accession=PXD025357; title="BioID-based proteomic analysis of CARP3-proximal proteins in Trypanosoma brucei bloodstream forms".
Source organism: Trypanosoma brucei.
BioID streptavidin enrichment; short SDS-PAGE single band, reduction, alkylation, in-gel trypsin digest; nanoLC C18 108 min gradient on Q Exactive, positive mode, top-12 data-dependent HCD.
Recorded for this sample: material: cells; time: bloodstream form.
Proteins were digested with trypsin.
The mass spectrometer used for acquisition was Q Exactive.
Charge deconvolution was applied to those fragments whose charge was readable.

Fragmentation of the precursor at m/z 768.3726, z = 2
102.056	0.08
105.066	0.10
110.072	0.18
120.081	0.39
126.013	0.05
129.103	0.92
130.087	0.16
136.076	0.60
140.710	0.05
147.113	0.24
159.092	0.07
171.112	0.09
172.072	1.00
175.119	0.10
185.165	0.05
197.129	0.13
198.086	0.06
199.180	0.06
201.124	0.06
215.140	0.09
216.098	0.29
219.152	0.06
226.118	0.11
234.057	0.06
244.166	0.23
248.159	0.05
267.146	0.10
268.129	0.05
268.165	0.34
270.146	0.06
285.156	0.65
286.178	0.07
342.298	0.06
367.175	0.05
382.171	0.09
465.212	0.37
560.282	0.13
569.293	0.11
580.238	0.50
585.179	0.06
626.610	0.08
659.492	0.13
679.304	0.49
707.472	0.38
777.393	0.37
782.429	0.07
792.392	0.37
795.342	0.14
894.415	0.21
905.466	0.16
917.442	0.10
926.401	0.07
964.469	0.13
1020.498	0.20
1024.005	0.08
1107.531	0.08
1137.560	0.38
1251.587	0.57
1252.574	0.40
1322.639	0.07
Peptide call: NGLGSSDLLVDC[+57.0215]GTK 0.99
PTMs: carbamidomethylation on C12
Calculated mass: 1534.7297 Da
Precursor error: +0.6 ppm
Share of listed intensity explained: 48%
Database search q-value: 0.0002
Measured neutral mass: 1534.731 Da
Order not fixed by the main ion series: N1-G2, G4-S5, C12-G13
Identified fragments: 147.113 is y1, 248.159 is y2, 465.212 is y4, 580.238 is y5, 679.304 is y6, 792.392 is y7, 905.466 is y8, 1020.498 is y9, 1107.531 is y10, 1251.587 is y12, 172.072 is b2, 285.156 is b3, 129.103 is y1-H2O, 130.087 is y1-NH3, 267.146 is b3-H2O, 268.129 is b3-NH3, 171.112 is internal GL